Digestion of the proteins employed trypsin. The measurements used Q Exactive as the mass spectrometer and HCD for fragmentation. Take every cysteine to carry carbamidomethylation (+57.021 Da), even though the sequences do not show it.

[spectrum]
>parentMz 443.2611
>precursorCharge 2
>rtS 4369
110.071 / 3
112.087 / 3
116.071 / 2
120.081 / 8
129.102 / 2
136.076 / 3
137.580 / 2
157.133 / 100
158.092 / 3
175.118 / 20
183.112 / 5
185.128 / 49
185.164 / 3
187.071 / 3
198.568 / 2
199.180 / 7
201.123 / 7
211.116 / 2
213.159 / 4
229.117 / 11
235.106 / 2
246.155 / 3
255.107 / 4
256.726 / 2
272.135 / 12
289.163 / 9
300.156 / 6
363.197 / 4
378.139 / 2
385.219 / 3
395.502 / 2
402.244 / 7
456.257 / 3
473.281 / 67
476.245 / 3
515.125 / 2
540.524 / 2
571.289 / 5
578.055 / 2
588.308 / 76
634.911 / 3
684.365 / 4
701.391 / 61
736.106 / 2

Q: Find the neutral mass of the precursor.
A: It is 884.508 Da, since (m/z − 1.00728) × 2 gives that value.

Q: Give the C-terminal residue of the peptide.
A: The residue is arginine (R).

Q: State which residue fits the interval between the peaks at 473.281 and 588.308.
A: The spacing comes out at 115.027. That corresponds to aspartate (D), residue mass 115.027.

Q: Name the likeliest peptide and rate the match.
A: ALIDALNR
Chance of being right: 99%

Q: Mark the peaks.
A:
157.133 a(2)
588.308 y(5)
473.281 y(4)
701.391 y(6)
185.128 b(2)
175.118 y(1)
272.135 y(2)-NH3
229.117 internal ID
289.163 y(2)
402.244 y(3)
201.123 internal ID-CO
300.156 internal IDA
684.365 y(6)-NH3
158.092 y(1)-NH3
456.257 y(4)-NH3
112.087 Imm-R-NH3
385.219 y(3)-NH3
187.071 internal DA

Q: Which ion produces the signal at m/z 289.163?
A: m/z 289.163 represents y(2), namely the last 2 residues (NR), charge 1+.